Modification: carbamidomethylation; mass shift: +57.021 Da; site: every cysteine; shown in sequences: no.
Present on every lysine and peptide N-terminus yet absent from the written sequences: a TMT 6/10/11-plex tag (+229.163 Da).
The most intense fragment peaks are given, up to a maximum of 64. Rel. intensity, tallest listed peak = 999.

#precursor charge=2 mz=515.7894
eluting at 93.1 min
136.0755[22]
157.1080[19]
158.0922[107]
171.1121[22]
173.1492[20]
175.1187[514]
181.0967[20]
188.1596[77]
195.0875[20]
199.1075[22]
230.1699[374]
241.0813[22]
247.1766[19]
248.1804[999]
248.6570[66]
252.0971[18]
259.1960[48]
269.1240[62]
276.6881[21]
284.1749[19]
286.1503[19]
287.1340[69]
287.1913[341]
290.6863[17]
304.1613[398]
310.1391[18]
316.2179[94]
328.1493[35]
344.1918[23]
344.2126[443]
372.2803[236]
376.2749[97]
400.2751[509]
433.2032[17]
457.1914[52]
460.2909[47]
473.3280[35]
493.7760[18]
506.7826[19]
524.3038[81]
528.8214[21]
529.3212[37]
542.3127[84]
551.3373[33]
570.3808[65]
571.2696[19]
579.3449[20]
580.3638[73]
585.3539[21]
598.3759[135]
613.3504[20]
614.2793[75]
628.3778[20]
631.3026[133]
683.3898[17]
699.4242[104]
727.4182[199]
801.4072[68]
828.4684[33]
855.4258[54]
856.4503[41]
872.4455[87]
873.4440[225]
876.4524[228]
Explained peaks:
| m/z | ion |
|---|---|
| 175.1187 | y1 +R |
| 304.1613 | y2 +E |
| 433.2032 | y3 +E |
| 631.3026 | y5 +PT |
| 287.1913 | b1 +G |
| 400.2751 | b2 +L |
| 598.3759 | b4 +PT |
| 727.4182 | b5 +E |
| 157.1080 | y1-18 |
| 158.0922 | y1-17 |
| 286.1503 | y2-18 |
| 287.1340 | y2-17 |
| 614.2793 | y5-17 |
| 580.3638 | b4-18 |
| 259.1960 | a1 |
| 372.2803 | a2 |
| 570.3808 | a4 |
| 699.4242 | a5 |
| 506.7826 | p-18^2 |
| 171.1121 | int PT-28 |
| 181.0967 | int PT-18 |
| 199.1075 | int PT |
| 310.1391 | int PTE-18 |
| 328.1493 | int PTE |
| 457.1914 | int PTEE |
| 230.1699 | intact tag |
Likeliest peptide: GLPTEER [98%]
Modified residues: only the fixed ones | Elemental formula: C41[13C]4H76N11[15N]O15 | Calculated mass: 1029.5658 Da | Cleavages seen: 5 of 6 | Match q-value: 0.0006 | Neutral mass: 1029.564 Da

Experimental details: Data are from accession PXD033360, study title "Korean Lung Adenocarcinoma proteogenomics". The sample originates from Homo sapiens. Experimental condition: material: lung tissue; clinical group: never-smoker lung adenocarcinoma without EGFR or ALK alteration; extract: tryptic peptides, high-pH reversed-phase fraction, global proteome; fraction: 24. Proteolysis: trypsin. Instrument: Q Exactive (fragmentation by HCD).